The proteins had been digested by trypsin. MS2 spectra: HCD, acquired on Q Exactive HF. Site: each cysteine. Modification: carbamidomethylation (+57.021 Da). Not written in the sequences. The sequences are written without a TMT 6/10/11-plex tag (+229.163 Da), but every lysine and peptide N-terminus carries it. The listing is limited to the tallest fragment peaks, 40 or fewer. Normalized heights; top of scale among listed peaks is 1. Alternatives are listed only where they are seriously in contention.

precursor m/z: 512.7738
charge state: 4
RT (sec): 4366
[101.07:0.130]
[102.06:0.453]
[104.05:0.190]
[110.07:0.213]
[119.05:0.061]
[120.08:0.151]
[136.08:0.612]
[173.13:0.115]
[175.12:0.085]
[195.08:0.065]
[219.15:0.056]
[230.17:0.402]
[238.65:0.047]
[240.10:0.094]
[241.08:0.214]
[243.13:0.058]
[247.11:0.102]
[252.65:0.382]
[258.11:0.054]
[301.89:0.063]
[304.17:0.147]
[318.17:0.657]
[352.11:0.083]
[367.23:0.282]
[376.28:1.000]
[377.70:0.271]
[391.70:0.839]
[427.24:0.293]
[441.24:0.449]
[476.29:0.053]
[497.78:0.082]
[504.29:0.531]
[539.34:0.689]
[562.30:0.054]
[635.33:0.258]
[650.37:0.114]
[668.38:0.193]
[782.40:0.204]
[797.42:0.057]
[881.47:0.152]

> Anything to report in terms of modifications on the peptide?
No.

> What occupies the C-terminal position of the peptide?
Lysine (K).

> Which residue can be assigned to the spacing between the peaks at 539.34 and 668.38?
They sit 129.04 apart, and that matches glutamate (E) (residue mass 129.04).

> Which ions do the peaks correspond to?
376.28 is y1; 391.70 is b4++; 539.34 is y2; 318.17 is b3++; 136.08 is Y immonium; 504.29 is b2; 102.06 is E immonium; 441.24 is b5++; 230.17 is whole tag; 252.65 is b2++; 367.23 is b1; 635.33 is b3; 110.07 is H immonium; 782.40 is b4; 668.38 is y3; 104.05 is M immonium; 881.47 is b5; 120.08 is F immonium; 101.07 is Q immonium; 650.37 is y3-H2O; 240.10 is EQ-H2O internal; 497.78 is b6++; 243.13 is LE internal; 797.42 is y4; 258.11 is EQ internal; 562.30 is b7++; 476.29 is a2

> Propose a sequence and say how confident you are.
- HHMFVLEQEEYK, probability 0.99

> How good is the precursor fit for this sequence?
The computed m/z is 512.7723; the error is therefore +2.8 ppm.

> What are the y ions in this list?
y1, y2, y3 and y4.

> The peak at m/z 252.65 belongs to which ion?
The m/z 252.65 peak is b2++, meaning the first 2 residues (HH), charge 2+.

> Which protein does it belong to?
Myosin-2 (Myh2, G3UW82), residues 494 to 505 (not unique: other genes encoding it, 7).